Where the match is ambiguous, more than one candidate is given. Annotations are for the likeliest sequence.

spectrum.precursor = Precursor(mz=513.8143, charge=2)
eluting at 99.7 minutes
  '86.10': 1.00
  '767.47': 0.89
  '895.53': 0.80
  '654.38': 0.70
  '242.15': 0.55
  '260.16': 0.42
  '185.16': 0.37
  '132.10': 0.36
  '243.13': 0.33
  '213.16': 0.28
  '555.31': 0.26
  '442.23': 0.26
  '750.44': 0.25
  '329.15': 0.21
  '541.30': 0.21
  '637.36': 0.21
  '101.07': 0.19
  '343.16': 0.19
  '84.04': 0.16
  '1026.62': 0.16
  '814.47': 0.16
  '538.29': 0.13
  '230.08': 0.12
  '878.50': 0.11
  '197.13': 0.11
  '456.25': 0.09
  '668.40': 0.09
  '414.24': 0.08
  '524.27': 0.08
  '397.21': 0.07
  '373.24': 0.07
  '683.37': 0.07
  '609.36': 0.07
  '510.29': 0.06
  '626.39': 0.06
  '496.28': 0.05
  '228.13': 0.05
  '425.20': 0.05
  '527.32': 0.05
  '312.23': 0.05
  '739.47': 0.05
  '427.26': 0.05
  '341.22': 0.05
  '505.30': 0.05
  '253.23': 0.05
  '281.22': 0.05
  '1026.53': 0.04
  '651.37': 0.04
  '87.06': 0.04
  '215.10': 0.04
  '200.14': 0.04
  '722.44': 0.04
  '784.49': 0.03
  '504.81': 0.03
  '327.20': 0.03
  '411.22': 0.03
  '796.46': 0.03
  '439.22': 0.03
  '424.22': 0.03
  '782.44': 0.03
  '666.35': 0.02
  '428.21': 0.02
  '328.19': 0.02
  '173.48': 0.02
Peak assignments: {"y1": 132.10, "y2": 260.16, "y3": 373.24, "y7": 814.47, "b2": 213.16, "b3": 312.23, "b4": 427.26, "b5": 541.30, "b6": 654.38, "b7": 767.47, "b8": 895.53, "y2-H2O": 242.15, "y2-NH3": 243.13, "y7-H2O": 796.46, "b5-NH3": 524.27, "b6-NH3": 637.36, "b7-NH3": 750.44, "b8-NH3": 878.50, "a2": 185.16, "a6": 626.39, "a7": 739.47, "precursor-H2O 2+": 504.81, "precursor-NH3 2+": 505.30, "precursor": 1026.62, "int NL-CO": 200.14, "int VD": 215.10, "int NL": 228.13, "int DN": 230.08, "int IVD": 328.19, "int VDN": 329.15, "int NLI": 341.22, "int DNL": 343.16, "int IVDN": 442.23, "int DNLI": 456.25, "imm Q-NH3": 84.04, "imm L/I": 86.10, "imm N": 87.06, "imm Q": 101.07}
Best hit: VIVDNLIQL
ID confidence: 0.99
Calculated monoisotopic mass: 1025.6121 Da | Explained intensity: 85% | Cleavages seen: 7 of 8 | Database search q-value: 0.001 | Protein: Large ribosomal subunit protein mL37 (MRPL37, Q9BZE1) | Residues: 179-187 | Protein's organism: Homo sapiens

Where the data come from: organism=Homo sapiens. Recorded for this sample: run type: fraction series; strain: SK-N-MC expressing HLA-A*02:01; material: cells; health: Ewing sarcoma; treatment: untreated; extract: HLA class I peptides (bb7.2 immunoprecipitation); fraction: 3. The workflow contained no protease digestion step. The experiment used Orbitrap Fusion as its mass spectrometer.